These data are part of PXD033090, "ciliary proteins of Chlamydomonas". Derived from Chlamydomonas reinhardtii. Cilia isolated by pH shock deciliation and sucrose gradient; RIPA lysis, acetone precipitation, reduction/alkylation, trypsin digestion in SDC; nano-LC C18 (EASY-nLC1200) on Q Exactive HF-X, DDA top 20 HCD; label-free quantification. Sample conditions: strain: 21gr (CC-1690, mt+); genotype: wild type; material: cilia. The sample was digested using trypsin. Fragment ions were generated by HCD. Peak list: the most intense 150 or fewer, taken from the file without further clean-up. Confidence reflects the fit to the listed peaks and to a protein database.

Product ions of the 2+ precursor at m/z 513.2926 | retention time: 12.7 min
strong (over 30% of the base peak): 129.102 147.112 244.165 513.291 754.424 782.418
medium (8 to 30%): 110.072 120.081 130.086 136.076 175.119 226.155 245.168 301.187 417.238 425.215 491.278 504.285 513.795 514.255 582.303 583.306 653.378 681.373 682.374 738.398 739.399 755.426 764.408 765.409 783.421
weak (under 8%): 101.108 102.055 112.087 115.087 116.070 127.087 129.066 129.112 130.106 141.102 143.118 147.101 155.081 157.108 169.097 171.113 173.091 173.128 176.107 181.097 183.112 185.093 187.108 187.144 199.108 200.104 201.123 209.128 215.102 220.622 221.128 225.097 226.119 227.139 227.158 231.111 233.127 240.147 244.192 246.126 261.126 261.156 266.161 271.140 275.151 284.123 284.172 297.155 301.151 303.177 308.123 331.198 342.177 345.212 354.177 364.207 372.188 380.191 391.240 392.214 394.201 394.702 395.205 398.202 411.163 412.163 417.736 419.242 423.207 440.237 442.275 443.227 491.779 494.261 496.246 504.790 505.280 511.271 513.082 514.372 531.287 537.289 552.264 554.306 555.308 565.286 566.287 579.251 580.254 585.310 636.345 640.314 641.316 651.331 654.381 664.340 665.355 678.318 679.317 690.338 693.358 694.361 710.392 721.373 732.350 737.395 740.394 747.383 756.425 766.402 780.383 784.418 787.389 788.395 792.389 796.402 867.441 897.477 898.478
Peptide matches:
1) RYVYVTPK	0.99
Mods: none; Calculated monoisotopic mass: 1024.5706 Da; Error: +0.1 ppm; Backbone bonds with an ion: 5 of 7; Observed mass: 1024.571 Da; Residues the ladder does not order: R1-V3
Labelled peaks: [(101.11, "imm(K)"), (112.09, "imm(R-17)"), (129.10, "y1-18"), (129.11, "a1"), (130.09, "y1-17"), (130.11, "y1-18+i"), (136.08, "imm(Y)"), (147.11, "y1"), (226.16, "y2-18"), (227.14, "y2-17"), (227.16, "y2-18+i"), (244.17, "y2"), (245.17, "y2+i"), (345.21, "y3"), (391.24, "a3"), (419.24, "b3"), (440.24, "b7^2"), (504.29, "precursor-18^2"), (504.79, "precursor-18^2+i"), (513.29, "precursor^2"), (513.80, "precursor^2+i"), (554.31, "a4"), (555.31, "a4+i"), (582.30, "b4"), (583.31, "b4+i"), (653.38, "a5"), (654.38, "a5+i"), (664.34, "b5-17"), (681.37, "b5"), (682.37, "b5+i"), (754.42, "a6"), (755.43, "a6+i"), (756.43, "a6+2i"), (764.41, "b6-18"), (765.41, "b6-18+i"), (782.42, "b6"), (783.42, "b6+i"), (784.42, "b6+2i")]